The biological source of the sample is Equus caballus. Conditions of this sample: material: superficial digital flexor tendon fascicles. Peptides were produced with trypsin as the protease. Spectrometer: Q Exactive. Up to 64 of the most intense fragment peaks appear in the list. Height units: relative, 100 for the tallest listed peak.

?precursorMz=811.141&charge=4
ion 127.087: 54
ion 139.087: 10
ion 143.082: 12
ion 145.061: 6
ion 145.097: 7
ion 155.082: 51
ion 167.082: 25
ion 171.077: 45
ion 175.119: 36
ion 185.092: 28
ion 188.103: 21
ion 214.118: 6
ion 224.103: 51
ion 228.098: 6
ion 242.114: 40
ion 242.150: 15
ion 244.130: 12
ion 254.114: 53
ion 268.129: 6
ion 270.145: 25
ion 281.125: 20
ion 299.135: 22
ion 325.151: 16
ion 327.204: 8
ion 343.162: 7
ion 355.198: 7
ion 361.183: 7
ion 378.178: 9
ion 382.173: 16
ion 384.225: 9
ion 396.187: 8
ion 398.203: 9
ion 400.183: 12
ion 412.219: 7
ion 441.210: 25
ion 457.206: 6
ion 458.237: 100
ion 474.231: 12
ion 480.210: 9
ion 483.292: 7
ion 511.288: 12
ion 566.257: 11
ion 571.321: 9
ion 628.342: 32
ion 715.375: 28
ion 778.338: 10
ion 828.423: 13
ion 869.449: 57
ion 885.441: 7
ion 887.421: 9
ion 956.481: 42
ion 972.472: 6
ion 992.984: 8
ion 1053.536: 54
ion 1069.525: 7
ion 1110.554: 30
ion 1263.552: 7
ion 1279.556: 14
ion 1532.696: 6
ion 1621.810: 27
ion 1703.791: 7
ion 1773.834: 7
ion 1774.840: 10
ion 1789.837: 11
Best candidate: GPSGPP(ox)GP(ox)DGNKGEP(ox)GVLGAP(ox)GTAGPSGPSGLPGER
Match confidence: 40%
Competing matches: GPSGPP(ox)GPDGNKGEP(ox)GVLGAP(ox)GTAGPSGP(ox)SGLPGER (25%); none of these (35%)
Measured neutral mass: 3240.535 Da
Matched peaks for the first candidate: 175.119 (y1), 361.183 (y3), 458.237 (y4), 571.321 (y5), 628.342 (y6), 715.375 (y7), 869.449 (y9), 956.481 (y10), 1053.536 (y11), 1110.554 (y12), 155.082 (b2), 242.114 (b3), 299.135 (b4), 396.187 (b5), 566.257 (b7), 1279.556 (b14), 1789.837 (b20), 441.210 (y4-NH3), 398.203 (y8-NH3++), 224.103 (b3-H2O), 281.125 (b4-H2O), 378.178 (b5-H2O), 127.087 (a2), 214.118 (a3), 143.082 (int P(ox)G-CO), 145.061 (int SG), 167.082 (int PS-H2O), 171.077 (int P(ox)G), 185.092 (int PS), 242.150 (int LGA), 268.129 (int GPP(ox)), 270.145 (int P(ox)GV), 325.151 (int GPP(ox)G), 327.204 (int GVLG), 343.162 (int AP(ox)GT), 355.198 (int LGAP(ox)), 400.183 (int P(ox)GTAG), 511.288 (int P(ox)GVLGA)